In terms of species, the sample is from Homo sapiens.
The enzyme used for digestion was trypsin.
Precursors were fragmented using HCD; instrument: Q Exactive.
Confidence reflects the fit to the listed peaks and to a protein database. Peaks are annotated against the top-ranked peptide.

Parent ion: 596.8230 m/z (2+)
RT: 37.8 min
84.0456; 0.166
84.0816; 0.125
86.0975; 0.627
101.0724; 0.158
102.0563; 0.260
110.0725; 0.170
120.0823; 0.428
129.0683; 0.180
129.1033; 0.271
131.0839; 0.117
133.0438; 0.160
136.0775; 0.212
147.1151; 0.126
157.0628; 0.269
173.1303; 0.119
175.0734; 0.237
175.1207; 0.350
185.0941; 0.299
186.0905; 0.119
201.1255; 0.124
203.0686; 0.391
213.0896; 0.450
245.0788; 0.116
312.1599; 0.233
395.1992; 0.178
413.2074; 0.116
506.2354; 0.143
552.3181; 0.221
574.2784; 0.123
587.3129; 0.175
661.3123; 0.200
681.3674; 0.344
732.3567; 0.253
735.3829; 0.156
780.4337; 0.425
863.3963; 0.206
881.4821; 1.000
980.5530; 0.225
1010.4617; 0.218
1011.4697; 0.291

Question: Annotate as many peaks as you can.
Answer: 175.1207 (y1), 552.3181 (y4), 681.3674 (y5), 780.4337 (y6), 881.4821 (y7), 980.5530 (y8), 213.0896 (b2), 312.1599 (b3), 413.2074 (b4), 395.1992 (b4-H2O), 185.0941 (a2), 173.1303 (int(VT-CO)), 201.1255 (int(VT)), 84.0456 (immonium E-H2O), 86.0975 (immonium L/I), 102.0563 (immonium E), 136.0775 (immonium Y)

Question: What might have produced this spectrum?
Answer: DPVTVEYITR, confident, 99%